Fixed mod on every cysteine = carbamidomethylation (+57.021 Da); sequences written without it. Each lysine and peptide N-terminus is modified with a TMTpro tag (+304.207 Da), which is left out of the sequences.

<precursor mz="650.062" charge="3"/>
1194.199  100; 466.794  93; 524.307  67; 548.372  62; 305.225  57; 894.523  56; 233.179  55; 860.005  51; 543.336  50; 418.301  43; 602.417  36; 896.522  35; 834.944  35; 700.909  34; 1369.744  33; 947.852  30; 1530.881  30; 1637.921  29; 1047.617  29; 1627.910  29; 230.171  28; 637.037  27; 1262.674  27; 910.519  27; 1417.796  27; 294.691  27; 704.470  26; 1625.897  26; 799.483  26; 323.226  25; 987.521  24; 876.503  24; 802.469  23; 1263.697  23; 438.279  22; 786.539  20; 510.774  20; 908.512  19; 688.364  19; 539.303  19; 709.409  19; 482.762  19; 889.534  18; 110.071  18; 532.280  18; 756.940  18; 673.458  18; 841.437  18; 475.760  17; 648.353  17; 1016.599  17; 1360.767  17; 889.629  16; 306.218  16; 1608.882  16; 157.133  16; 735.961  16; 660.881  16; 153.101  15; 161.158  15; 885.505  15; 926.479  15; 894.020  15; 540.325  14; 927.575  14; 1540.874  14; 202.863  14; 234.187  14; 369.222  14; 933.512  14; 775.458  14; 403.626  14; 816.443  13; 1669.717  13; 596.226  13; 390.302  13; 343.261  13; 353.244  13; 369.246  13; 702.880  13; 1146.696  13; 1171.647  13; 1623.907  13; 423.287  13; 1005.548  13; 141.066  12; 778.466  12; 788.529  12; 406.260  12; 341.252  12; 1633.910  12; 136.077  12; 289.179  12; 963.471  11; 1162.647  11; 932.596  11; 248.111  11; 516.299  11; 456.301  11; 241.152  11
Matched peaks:
548.372 → y2
704.470 → y3
932.596 → y5
466.794 → y5²⁺
1047.617 → y6
524.307 → y6²⁺
1162.647 → y7
1417.796 → y10
709.409 → y10²⁺
1530.881 → y11
418.301 → b1
602.417 → b3
673.458 → b4
786.539 → b5
1016.599 → b7
700.909 → b10²⁺
802.469 → y4-NH3
756.940 → y11-H2O²⁺
390.302 → a1
Potential peptides:
#1 LLAAIDDIDRPK, secure
Elemental formula: C75[13C]14H152N18[15N]4O25 | Matched intensity: 26% | Bonds covered: 9 of 11 | Protein's organism: Homo sapiens | Precursor neutral mass: 1947.164 Da

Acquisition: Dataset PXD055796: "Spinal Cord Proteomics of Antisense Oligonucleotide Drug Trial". The biological material was derived from Homo sapiens. Digestion: trypsin. Run on Orbitrap Astral, fragmented with HCD.